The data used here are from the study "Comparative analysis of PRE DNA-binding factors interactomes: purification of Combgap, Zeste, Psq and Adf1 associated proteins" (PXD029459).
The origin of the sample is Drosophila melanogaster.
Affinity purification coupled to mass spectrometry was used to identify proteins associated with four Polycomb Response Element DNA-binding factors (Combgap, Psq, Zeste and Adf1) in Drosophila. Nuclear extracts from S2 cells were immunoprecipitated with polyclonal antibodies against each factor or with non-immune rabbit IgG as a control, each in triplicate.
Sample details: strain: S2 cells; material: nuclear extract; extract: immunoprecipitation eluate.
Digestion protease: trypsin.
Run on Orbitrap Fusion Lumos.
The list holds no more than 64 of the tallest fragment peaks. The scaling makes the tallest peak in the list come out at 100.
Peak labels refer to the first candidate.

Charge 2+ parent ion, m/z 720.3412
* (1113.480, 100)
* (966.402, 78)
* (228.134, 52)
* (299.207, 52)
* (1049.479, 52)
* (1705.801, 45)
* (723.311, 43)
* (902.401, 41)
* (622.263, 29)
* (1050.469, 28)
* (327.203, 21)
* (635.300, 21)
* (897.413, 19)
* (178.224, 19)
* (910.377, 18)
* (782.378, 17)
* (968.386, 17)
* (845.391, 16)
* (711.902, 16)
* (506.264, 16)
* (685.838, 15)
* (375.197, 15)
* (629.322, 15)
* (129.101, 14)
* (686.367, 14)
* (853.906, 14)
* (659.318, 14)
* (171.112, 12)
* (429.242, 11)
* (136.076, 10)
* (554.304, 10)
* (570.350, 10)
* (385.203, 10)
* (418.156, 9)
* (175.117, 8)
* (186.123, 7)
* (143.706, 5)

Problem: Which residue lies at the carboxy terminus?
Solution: Residue: arginine (R).

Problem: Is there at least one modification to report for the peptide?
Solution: Yes. Mods: oxidation on M11.

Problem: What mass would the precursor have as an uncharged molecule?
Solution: 1438.668 Da [(m/z − 1.00728) × 2].

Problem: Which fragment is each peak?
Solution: y1+ 175.117; y5+ 622.263; y6+ 723.311; y8+ 966.402; y9+ 1113.480; b2+ 171.112; b3+ 228.134; b4+ 327.203; y7-CH4SO+ 845.391; y9-CH4SO+ 1049.479; a4+ 299.207

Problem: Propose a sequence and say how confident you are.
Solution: VAGVFGWTGNM(+15.99)ER (confidence 99%)